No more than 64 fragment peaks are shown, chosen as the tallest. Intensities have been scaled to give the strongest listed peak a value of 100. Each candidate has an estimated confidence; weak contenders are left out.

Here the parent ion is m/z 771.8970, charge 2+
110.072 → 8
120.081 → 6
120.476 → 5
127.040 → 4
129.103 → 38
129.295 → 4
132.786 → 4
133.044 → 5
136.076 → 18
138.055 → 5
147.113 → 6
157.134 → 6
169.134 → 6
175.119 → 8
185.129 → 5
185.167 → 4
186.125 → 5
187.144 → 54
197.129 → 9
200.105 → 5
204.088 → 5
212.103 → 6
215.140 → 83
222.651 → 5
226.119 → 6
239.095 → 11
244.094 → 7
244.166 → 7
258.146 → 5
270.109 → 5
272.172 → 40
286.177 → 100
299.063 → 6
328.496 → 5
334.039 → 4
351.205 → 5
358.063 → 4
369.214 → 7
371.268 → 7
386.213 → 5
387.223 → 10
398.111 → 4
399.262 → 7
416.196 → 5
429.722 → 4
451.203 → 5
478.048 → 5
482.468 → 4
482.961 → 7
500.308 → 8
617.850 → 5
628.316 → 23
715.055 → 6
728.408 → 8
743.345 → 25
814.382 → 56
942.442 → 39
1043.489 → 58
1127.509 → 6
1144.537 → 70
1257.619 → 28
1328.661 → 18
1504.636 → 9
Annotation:
y_1 175.119
y_2 272.172
y_3 386.213
y_5 628.316
y_6 743.345
y_7 814.382
y_8 942.442
y_9 1043.489
y_10 1144.537
y_11 1257.619
y_12 1328.661
b_2 215.140
b_3 286.177
b_4 399.262
b_5 500.308
y_10-NH3 1127.509
b_2-H2O 197.129
a_2 187.144
a_4 371.268
internal LA-CO 157.134
internal LA 185.129
internal QA 200.105
internal NP 212.103
internal DQ 244.094
internal ALTT 387.223
Top candidate: TLALTTQADQNNPR [0.99]
Modifications: none
Chemical formula: C63H107N21O24
Calculated mass: 1541.7798 Da
Precursor error: -0.2 ppm
Intensity explained: 73%
Backbone bonds with an ion: 11 of 13
Protein match: Large ribosomal subunit protein mL65 (MRPS30, Q9NP92)
Protein positions: 376-389
Residues the ladder does not order: T1-L2, Q10-N11

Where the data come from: In terms of species, the sample is from Homo sapiens. Sample conditions: material: bladder tissue; method: LC-MS/MS, Q Exactive HF. Fragmentation by HCD.